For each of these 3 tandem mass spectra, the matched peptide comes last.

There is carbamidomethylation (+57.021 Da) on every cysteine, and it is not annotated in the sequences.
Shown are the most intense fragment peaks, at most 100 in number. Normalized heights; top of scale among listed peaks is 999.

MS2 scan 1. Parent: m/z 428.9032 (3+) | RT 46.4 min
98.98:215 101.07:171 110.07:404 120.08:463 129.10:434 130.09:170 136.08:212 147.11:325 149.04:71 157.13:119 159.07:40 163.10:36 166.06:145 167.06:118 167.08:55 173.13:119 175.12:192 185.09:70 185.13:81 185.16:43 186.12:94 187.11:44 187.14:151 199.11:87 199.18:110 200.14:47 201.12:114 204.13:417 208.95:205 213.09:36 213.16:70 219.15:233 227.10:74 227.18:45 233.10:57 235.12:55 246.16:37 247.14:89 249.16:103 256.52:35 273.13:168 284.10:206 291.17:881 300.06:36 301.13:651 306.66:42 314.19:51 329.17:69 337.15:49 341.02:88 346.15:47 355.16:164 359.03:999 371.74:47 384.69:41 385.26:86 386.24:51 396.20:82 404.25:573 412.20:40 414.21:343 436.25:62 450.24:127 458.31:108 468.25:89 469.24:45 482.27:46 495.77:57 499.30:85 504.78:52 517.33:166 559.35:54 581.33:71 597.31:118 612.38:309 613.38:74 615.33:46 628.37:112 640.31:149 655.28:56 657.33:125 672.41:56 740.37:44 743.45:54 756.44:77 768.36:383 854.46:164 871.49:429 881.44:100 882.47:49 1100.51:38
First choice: LYHPEQIISGK
Match probability: 0.99
Next best: none
PTMs: none; Formula: C59H93N15O17; Source protein: Tubulin alpha chain (CAUS1442_LOCUS9479, A0A6T6GA52); Neutral mass: 1283.688 Da
Assignments:
147.11: y1+
204.13: y2+
291.17: y3+
404.25: y4+
517.33: y5+
871.49: y8+
436.25: y8++
504.78: y9++
414.21: b3+
640.31: b5+
768.36: b6+
384.69: b6++
881.44: b7+
129.10: y1-H2O+
130.09: y1-NH3+
186.12: y2-H2O+
187.11: y2-NH3+
386.24: y4-H2O+
628.37: y6-NH3+
314.19: y6-H2O++
854.46: y8-NH3+
495.77: y9-H2O++
396.20: b3-H2O+
249.16: a2+
740.37: a6+
337.15: internal PEQ-H2O
355.16: internal PEQ
468.25: internal PEQI
581.33: internal PEQII
101.07: Imm-Q
110.07: Imm-H
136.08: Imm-Y

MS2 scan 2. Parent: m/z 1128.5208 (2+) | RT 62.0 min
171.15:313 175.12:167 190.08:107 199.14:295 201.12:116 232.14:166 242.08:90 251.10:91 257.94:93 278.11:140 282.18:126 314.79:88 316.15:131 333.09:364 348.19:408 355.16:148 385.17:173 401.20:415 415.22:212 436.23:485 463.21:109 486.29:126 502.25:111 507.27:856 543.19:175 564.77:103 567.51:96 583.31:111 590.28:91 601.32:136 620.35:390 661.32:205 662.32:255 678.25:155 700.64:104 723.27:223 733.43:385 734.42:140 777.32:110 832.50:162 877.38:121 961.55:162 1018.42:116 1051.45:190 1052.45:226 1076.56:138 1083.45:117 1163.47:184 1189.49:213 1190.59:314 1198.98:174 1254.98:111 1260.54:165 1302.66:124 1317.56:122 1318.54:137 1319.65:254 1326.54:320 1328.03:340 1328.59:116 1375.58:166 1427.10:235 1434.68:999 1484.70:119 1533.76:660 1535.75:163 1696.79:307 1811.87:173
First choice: DGCLNYVDENDEVLIAGFGR
Match probability: 0.99
Next best: none
PTMs: only the fixed ones; Formula: C96H146N26O35S; Source protein: 40S ribosomal protein S23 (CAUS1442_LOCUS14733, A0A7R9ZST7); Neutral mass: 2255.027 Da
Assignments:
175.12: y1+
232.14: y2+
436.23: y4+
507.27: y5+
620.35: y6+
733.43: y7+
832.50: y8+
961.55: y9+
1076.56: y10+
1319.65: y12+
1434.68: y13+
1533.76: y14+
1696.79: y15+
333.09: b3+
723.27: b6+
543.19: b5-NH3+
278.11: internal NY

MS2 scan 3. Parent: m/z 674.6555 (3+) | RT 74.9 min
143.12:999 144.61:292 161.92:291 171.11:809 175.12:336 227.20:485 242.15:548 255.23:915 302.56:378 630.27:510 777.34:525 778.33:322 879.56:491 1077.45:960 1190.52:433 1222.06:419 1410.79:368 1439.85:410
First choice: GLAGLADAYINDAFGTCHR
Match probability: 0.90
Next best: none
PTMs: only the fixed ones; Formula: C87H132N26O28S; Source protein: Phosphoglycerate kinase (CAUS1442_LOCUS5237, A0A7R9ZL45); Neutral mass: 2020.945 Da
Assignments:
175.12: y1+
630.27: y5+
777.34: y6+
1077.45: y9+
1190.52: y10+
171.11: b2+
242.15: b3+
143.12: a2+

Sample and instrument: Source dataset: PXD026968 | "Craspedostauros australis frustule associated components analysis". Sample source (organism): Craspedostauros australis. Proteomic characterization of frustule associated components (FACs) from the fouling diatom Craspedostauros australis, to identify the polypeptide (caFAP1) that forms the cell wall coating. Anion-exchange purified FACs were analysed as gel bands, and the whole urea/DTT cell wall extract was analysed in gel pieces. Recorded for this sample: material: frustule (cell wall) extract. Digestion: trypsin. Source instrument: Q Exactive HF.